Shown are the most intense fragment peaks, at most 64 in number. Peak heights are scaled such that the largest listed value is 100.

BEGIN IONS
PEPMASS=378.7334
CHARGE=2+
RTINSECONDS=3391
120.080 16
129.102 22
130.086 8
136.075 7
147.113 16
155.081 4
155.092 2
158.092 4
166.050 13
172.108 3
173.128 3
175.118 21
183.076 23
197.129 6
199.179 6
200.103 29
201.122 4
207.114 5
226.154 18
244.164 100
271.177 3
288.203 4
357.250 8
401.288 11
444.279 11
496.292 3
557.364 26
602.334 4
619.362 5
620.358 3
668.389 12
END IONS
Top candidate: AQLSLPK (0.99)
Chemical formula: C34H61N9O10; Theoretical neutral mass: 755.4541 Da; Mass error: -2.5 ppm; Intensity explained: 68%; Neutral mass: 755.452 Da
Peaks accounted for: 244.164 = y2; 200.103 = b2; 557.364 = y5; 183.076 = b2-NH3; 129.102 = y1-H2O; 226.154 = y2-H2O; 147.113 = y1; 444.279 = y4; 130.086 = y1-NH3; 357.250 = y3; 201.122 = int(LS); 173.128 = int(LS-CO); 172.108 = a2

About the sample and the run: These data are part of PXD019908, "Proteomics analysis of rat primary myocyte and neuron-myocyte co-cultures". Biological source: Rattus norvegicus. The peptides result from digestion with trypsin. Run on Q Exactive.